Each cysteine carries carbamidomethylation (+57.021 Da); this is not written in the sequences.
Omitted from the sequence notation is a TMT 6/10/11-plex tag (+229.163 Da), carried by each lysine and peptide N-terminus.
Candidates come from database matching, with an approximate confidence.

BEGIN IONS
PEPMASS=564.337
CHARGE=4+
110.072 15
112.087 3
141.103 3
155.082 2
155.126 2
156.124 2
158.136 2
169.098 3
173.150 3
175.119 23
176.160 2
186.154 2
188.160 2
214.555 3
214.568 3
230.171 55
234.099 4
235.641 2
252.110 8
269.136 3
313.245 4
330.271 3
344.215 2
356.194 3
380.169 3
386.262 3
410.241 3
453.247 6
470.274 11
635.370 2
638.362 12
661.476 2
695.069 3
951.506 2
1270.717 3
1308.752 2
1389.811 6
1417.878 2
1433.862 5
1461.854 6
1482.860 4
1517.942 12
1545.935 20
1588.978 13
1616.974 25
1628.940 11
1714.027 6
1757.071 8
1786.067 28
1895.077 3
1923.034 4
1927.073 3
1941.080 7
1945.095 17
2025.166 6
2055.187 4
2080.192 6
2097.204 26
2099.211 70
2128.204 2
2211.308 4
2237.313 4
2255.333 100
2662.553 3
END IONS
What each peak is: 230.171 -> cleaved tag; 1616.974 -> b10; 175.119 -> y1; 1545.935 -> b9; 1588.978 -> a10; 1517.942 -> a9; 638.362 -> y6; 470.274 -> y4; 453.247 -> y4-NH3; 1714.027 -> b11; 112.087 -> imm R-NH3; 356.194 -> y3-NH3; 951.506 -> y10; 235.641 -> y4^2+; 1308.752 -> y11; 344.215 -> b1; 1417.878 -> b8
Sequences that fit: {"NGTSKKGGQAPAPPTR": "99%"}
Elemental formula: C89[13C]12H171N26[15N]3O28; Matched intensity: 33%; Bond coverage: 9 of 15; Species: Homo sapiens; Order taken from the database: G2-K5, P13-T15

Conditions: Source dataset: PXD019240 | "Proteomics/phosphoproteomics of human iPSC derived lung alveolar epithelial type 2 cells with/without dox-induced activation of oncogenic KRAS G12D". The sample originates from Homo sapiens. Conditions of this sample: strain: iPSC line with NKX2-1 GFP and SFTPC tdTomato reporters; material: iPSC-derived alveolar epithelial type 2 cells; genotype: doxycycline-inducible KRAS G12D in AAVS1; extract: whole proteome; tmt mix: doxycycline vs vehicle. Digestion was done with trypsin. MS instrument: Q Exactive HF-X. Multiply charged fragments may be listed at their singly charged m/z, since the data were charge-deconvoluted.